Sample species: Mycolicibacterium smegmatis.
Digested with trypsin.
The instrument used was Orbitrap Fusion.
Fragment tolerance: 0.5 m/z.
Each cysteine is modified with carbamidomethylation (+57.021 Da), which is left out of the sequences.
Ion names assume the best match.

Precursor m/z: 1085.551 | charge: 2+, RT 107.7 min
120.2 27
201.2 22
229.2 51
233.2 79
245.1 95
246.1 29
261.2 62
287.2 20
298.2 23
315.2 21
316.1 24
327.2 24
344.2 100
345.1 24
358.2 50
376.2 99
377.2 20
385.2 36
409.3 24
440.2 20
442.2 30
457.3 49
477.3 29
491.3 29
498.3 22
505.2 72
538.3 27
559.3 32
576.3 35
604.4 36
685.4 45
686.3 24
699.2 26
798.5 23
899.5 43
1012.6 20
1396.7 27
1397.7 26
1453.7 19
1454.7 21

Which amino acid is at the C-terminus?
K (lysine).

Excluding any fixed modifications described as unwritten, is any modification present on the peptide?
No, none.

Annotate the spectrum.
409.3 y3
538.3 y4
685.4 y5
798.5 y6
899.5 y7
1012.6 y8
1396.7 y12
1453.7 y13
261.2 b2
376.2 b3
505.2 b4
604.4 b5
229.2 y2-NH3
358.2 b3-H2O
233.2 a2
477.3 a4
699.2 b6-H2O or y12++
377.2 b3 isotope
686.3 y5 isotope
1397.7 y12 isotope
1454.7 y13 isotope

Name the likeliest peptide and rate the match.
1. FLDEVLGPGDDITLFEYVK - very high

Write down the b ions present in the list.
b2, b3, b4 and b5.

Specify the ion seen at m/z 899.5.
The peak at m/z 899.5 is assigned to y7, which represents the last 7 residues (TLFEYVK), charge 1+.